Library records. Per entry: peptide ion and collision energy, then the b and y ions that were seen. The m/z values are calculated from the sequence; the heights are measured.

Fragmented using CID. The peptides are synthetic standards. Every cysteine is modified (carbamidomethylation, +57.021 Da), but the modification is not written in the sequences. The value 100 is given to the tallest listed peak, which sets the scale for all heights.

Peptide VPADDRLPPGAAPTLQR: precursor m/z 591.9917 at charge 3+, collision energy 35
mz 197.1284 abund 5.27 b2
mz 303.1775 abund 5.27 y2
mz 307.6847 abund 28.95 y5^2
mz 343.2032 abund 7.90 y6^2
mz 383.1925 abund 15.79 b4
mz 384.2060 abund 5.27 b7^2
mz 416.2616 abund 5.27 y3
mz 432.7323 abund 15.79 b8^2
mz 455.7589 abund 5.27 y9^2
mz 481.2587 abund 2.63 b9^2
mz 498.2195 abund 5.27 b5
mz 504.2853 abund 60.54 y10^2
mz 509.7694 abund 2.63 b10^2
mz 517.3093 abund 15.79 y4
mz 545.2880 abund 18.43 b11^2
mz 560.8273 abund 5.27 y11^2
mz 580.8066 abund 47.40 b12^2
mz 614.3621 abund 63.17 y5
mz 638.8779 abund 5.27 y12^2
mz 685.3992 abund 10.53 y6
mz 696.3913 abund 18.43 y13^2
mz 753.9048 abund 23.70 y14^2
mz 756.4363 abund 7.90 y7
mz 767.4046 abund 23.70 b7
mz 789.4233 abund 100.00 y15^2
mz 813.4577 abund 10.53 y8
mz 837.9497 abund 50.00 y16^2
mz 910.5105 abund 18.43 y9
mz 1160.6058 abund 7.90 b12

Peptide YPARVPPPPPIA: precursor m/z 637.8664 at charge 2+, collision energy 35
mz 261.1234 abund 2.00 b2
mz 300.1918 abund 5.00 y3
mz 332.1605 abund 1.00 b3
mz 342.6950 abund 5.00 b6^2
mz 391.2214 abund 13.00 b7^2
mz 397.2445 abund 24.00 y4
mz 439.7478 abund 45.00 b8^2
mz 488.2616 abund 72.02 b4
mz 494.2973 abund 29.00 y5
mz 507.8084 abund 1.00 y10^2
mz 536.8005 abund 48.00 b10^2
mz 556.3348 abund 9.00 y11^2
mz 587.3300 abund 70.02 b5
mz 591.3501 abund 18.01 y6
mz 593.3426 abund 100.00 b11^2
mz 684.3828 abund 15.00 b6
mz 688.4028 abund 56.01 y7
mz 781.4355 abund 17.00 b7
mz 787.4713 abund 5.00 y8
mz 878.4883 abund 27.00 b8
mz 943.5724 abund 3.00 y9
mz 975.5411 abund 4.00 b9
mz 1014.6095 abund 2.00 y10
mz 1072.5939 abund 2.00 b10

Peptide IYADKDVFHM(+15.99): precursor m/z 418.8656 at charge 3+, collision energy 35
mz 166.0532 abund 2.00 y1
mz 277.1547 abund 16.00 b2
mz 303.1122 abund 1.00 y2
mz 353.6740 abund 1.00 b6^2
mz 396.6891 abund 6.00 y6^2
mz 403.2082 abund 2.00 b7^2
mz 450.1806 abund 4.00 y3
mz 454.2025 abund 3.00 y7^2
mz 489.7211 abund 100.00 y8^2
mz 545.2719 abund 3.00 b9^2
mz 549.2490 abund 1.00 y4
mz 571.2527 abund 50.98 y9^2
mz 664.2759 abund 1.00 y5

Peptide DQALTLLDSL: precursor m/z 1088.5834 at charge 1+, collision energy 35
mz 315.1299 abund 1.00 b3
mz 428.2140 abund 3.00 b4
mz 447.2449 abund 1.00 y4
mz 529.2617 abund 9.00 b5
mz 560.3290 abund 5.00 y5
mz 642.3457 abund 35.01 b6
mz 661.3767 abund 12.00 y6
mz 755.4298 abund 71.00 b7
mz 774.4608 abund 5.00 y7
mz 845.4979 abund 8.00 y8
mz 870.4567 abund 43.99 b8
mz 957.4888 abund 100.00 b9
mz 973.5565 abund 2.00 y9

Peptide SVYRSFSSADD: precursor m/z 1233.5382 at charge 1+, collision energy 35
mz 506.2722 abund 2.00 b4
mz 593.3042 abund 1.00 b5
mz 740.3726 abund 2.00 b6
mz 884.3745 abund 1.00 y8
mz 914.4366 abund 2.00 b8
mz 985.4738 abund 4.00 b9
mz 1047.4377 abund 2.00 y9
mz 1100.5007 abund 100.00 b10

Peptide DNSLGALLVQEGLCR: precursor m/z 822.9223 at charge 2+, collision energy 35
mz 317.1092 abund 2.00 b3
mz 335.1496 abund 16.00 y2
mz 430.1932 abund 3.00 b4
mz 448.2337 abund 17.00 y3
mz 487.2147 abund 3.00 b5
mz 505.2551 abund 54.00 y4
mz 558.2518 abund 7.00 b6
mz 608.3293 abund 2.00 y11^2
mz 634.2977 abund 49.00 y5
mz 664.8714 abund 10.00 y12^2
mz 671.3359 abund 10.00 b7
mz 708.3874 abund 13.00 y13^2
mz 762.3563 abund 100.00 y6
mz 765.4089 abund 1.00 y14^2
mz 784.4199 abund 30.00 b8
mz 861.4247 abund 99.02 y7
mz 883.4883 abund 38.99 b9
mz 974.5088 abund 79.98 y8
mz 1011.5469 abund 18.99 b10
mz 1087.5929 abund 39.99 y9
mz 1140.5895 abund 37.01 b11
mz 1158.6300 abund 11.00 y10
mz 1197.6110 abund 15.00 b12
mz 1215.6514 abund 39.99 y11
mz 1310.6951 abund 17.00 b13
mz 1328.7355 abund 5.00 y12
mz 1470.7257 abund 8.00 b14

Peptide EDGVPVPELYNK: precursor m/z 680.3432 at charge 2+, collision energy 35
mz 302.0983 abund 4.00 b3
mz 401.1667 abund 18.01 b4
mz 480.2635 abund 6.00 y8^2
mz 597.2878 abund 7.00 b6
mz 763.3985 abund 24.00 y6
mz 959.5197 abund 100.00 y8

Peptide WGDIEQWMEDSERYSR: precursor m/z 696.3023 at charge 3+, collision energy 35
mz 244.1080 abund 3.00 b2
mz 291.1613 abund 1.00 y4^2
mz 355.6826 abund 1.00 y5^2
mz 359.1350 abund 10.00 b3
mz 399.1987 abund 14.00 y6^2
mz 425.2143 abund 1.00 y3
mz 456.7121 abund 11.00 y7^2
mz 472.2191 abund 4.00 b4
mz 521.2334 abund 21.00 y8^2
mz 581.3154 abund 2.00 y4
mz 586.7537 abund 50.00 y9^2
mz 601.2617 abund 6.00 b5
mz 679.7933 abund 47.00 y10^2
mz 729.3203 abund 2.00 b6
mz 743.8226 abund 70.02 y11^2
mz 797.3900 abund 2.00 y6
mz 808.3439 abund 100.00 y12^2
mz 864.8859 abund 35.01 y13^2
mz 912.4170 abund 1.00 y7
mz 913.3779 abund 4.00 b14^2
mz 915.3995 abund 6.00 b7
mz 922.3994 abund 66.02 y14^2
mz 950.9102 abund 96.00 y15^2
mz 956.8940 abund 3.00 b15^2
mz 1290.5095 abund 1.00 b10